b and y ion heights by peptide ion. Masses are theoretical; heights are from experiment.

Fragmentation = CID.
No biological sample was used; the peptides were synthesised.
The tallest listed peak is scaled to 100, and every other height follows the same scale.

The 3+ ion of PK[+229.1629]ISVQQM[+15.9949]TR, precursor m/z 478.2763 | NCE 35
175.119(5) <y_1>
228.163(12) <b_2^2>
276.167(14) <y_2>
284.705(42) <b_3^2>
328.221(54) <b_4^2>
340.163(19) <y_5^2>
377.755(27) <b_5^2>
389.697(19) <y_6^2>
423.202(25) <y_3>
433.213(20) <y_7^2>
441.784(54) <b_6^2>
455.318(80) <b_2>
489.755(17) <y_8^2>
505.813(8) <b_7^2>
551.261(59) <y_4>
568.402(29) <b_3>
579.331(7) <b_8^2>
629.855(7) <b_9^2>
655.434(12) <b_4>
668.384(7) <y_9^2>
679.319(100) <y_5>
754.502(14) <b_5>
778.388(34) <y_6>
865.420(25) <y_7>
882.561(2) <b_6>
978.504(2) <y_8>

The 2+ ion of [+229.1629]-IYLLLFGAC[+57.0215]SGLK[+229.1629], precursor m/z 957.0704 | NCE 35
343.254(100) <b_1>
376.276(38) <y_1>
506.318(23) <b_2>
546.381(8) <y_3>
619.402(23) <b_3>
732.486(23) <b_4>
793.444(23) <y_5>
845.570(31) <b_5>
864.481(8) <y_6>
921.503(54) <y_7>
992.638(23) <b_6>
1049.660(15) <b_7>
1068.571(23) <y_8>
1181.655(15) <y_9>
1294.739(8) <y_10>
1537.865(15) <b_12>
1570.886(8) <y_12>

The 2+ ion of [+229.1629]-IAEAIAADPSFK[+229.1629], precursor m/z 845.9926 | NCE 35
343.254(8) <b_1>
376.276(5) <y_1>
414.291(4) <b_2>
523.344(4) <y_2>
543.334(13) <b_3>
574.829(5) <y_9^2>
610.376(2) <y_3>
614.371(15) <b_4>
639.351(1) <y_10^2>
674.869(3) <y_11^2>
707.429(100) <y_4>
727.455(20) <b_5>
798.492(15) <b_6>
822.456(8) <y_5>
869.529(9) <b_7>
893.493(7) <y_6>
964.530(9) <y_7>
984.556(55) <b_8>
1077.614(4) <y_8>
1148.651(3) <y_9>
1277.694(1) <y_10>
1348.731(2) <y_11>

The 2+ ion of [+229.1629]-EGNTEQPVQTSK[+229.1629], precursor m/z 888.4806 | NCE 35
359.213(20) <b_1>
376.276(30) <y_1>
463.308(40) <y_2>
530.277(30) <b_3>
564.355(50) <y_3>
631.325(20) <b_4>
692.414(50) <y_4>
760.367(100) <b_5>
791.482(20) <y_5>
1016.594(40) <y_7>
1084.547(30) <b_8>
1145.636(20) <y_8>
1212.606(30) <b_9>
1313.653(20) <b_10>
1417.748(20) <y_11>

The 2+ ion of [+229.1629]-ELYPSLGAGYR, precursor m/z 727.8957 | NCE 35
359.213(43) <b_1>
395.204(1) <y_3>
466.241(3) <y_4>
472.297(49) <b_2>
523.262(7) <y_5>
635.360(77) <b_3>
636.346(18) <y_6>
819.445(11) <b_5>
820.431(100) <y_8>
932.529(9) <b_6>
983.495(47) <y_9>
989.551(10) <b_7>
1060.588(12) <b_8>
1096.579(40) <y_10>
1117.609(11) <b_9>
1280.672(8) <b_10>

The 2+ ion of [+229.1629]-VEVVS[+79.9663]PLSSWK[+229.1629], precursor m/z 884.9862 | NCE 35
329.239(2) <b_1>
458.281(11) <b_2>
557.350(32) <b_3>
656.418(100) <b_4>
946.556(2) <y_6>

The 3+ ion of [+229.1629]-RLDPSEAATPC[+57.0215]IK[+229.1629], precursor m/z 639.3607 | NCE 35
193.639(2) <b_1^2>
307.695(66) <b_3^2>
325.199(3) <y_3^2>
373.725(37) <y_4^2>
376.276(26) <y_1>
386.271(4) <b_1>
399.737(1) <b_5^2>
424.249(8) <y_5^2>
464.258(8) <b_6^2>
489.360(15) <y_2>
495.286(1) <y_7^2>
499.777(11) <b_7^2>
535.296(30) <b_8^2>
559.807(2) <y_8^2>
585.819(71) <b_9^2>
603.323(29) <y_9^2>
614.382(100) <b_3>
649.390(9) <y_3>
651.850(4) <y_10^2>
711.435(2) <b_4>
714.361(5) <b_11^2>
746.443(75) <y_4>
770.903(7) <b_12^2>
847.491(7) <y_5>
918.528(3) <y_6>
927.510(2) <b_6>
989.565(2) <y_7>
998.547(2) <b_7>
1069.584(6) <b_8>
1170.632(15) <b_9>
1302.693(15) <y_10>

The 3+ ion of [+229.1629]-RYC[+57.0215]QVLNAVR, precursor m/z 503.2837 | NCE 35
175.119(15) <y_1>
193.639(2) <b_1^2>
230.137(4) <y_4^2>
274.187(3) <y_2>
275.171(3) <b_2^2>
286.679(6) <y_5^2>
345.224(5) <y_3>
355.186(5) <b_3^2>
386.271(2) <b_1>
400.243(1) <y_7^2>
419.216(12) <b_4^2>
459.267(23) <y_4>
468.750(12) <b_5^2>
525.292(14) <b_6^2>
549.335(4) <b_2>
572.352(34) <y_5>
582.313(65) <b_7^2>
617.832(100) <b_8^2>
667.366(38) <b_9^2>
671.420(11) <y_6>
709.365(1) <b_3>
799.478(2) <y_7>
936.492(2) <b_5>
1234.656(2) <b_8>

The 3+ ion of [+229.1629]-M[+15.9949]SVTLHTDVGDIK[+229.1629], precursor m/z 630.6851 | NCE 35
245.184(1) <y_2^2>
331.208(2) <y_4^2>
376.276(41) <y_1>
377.206(9) <b_1>
380.742(2) <y_5^2>
438.255(2) <y_6^2>
457.752(30) <b_6^2>
464.238(4) <b_2>
488.779(8) <y_7^2>
489.360(54) <y_2>
508.276(28) <b_7^2>
557.309(29) <y_8^2>
563.306(10) <b_3>
565.789(54) <b_8^2>
604.387(33) <y_3>
613.851(20) <y_9^2>
615.323(100) <b_9^2>
643.834(17) <b_10^2>
661.408(86) <y_4>
664.354(10) <b_4>
701.348(58) <b_11^2>
713.909(11) <y_11^2>
757.890(24) <b_12^2>
760.477(28) <y_5>
777.438(32) <b_5>
875.504(24) <y_6>
914.497(6) <b_6>
976.551(22) <y_7>
1015.544(2) <b_7>

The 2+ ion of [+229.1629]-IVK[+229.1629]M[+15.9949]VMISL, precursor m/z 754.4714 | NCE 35
343.254(10) <b_1>
442.323(8) <b_2>
473.812(7) <b_4^2>
523.346(28) <b_5^2>
588.866(100) <b_6^2>
645.408(92) <b_7^2>
688.924(57) <b_8^2>
709.362(2) <y_6>
799.581(4) <b_3>
946.616(2) <b_4>
1045.684(3) <b_5>
1066.620(6) <y_7>
1165.689(9) <y_8>
1176.725(3) <b_6>
1289.809(4) <b_7>

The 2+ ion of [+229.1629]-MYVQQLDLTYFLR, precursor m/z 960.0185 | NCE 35
361.211(19) <b_1>
435.271(3) <y_3>
524.274(37) <b_2>
598.335(6) <y_4>
623.342(30) <b_3>
699.382(9) <y_5>
751.401(26) <b_4>
812.466(100) <y_6>
879.460(27) <b_5>
927.493(25) <y_7>
992.544(16) <b_6>
1040.578(16) <y_8>
1107.571(78) <b_7>
1168.636(19) <y_9>
1220.655(10) <b_8>
1296.695(26) <y_10>
1321.702(7) <b_9>
1395.763(21) <y_11>
1484.766(2) <b_10>
1558.826(23) <y_12>
1631.834(4) <b_11>
1744.918(5) <b_12>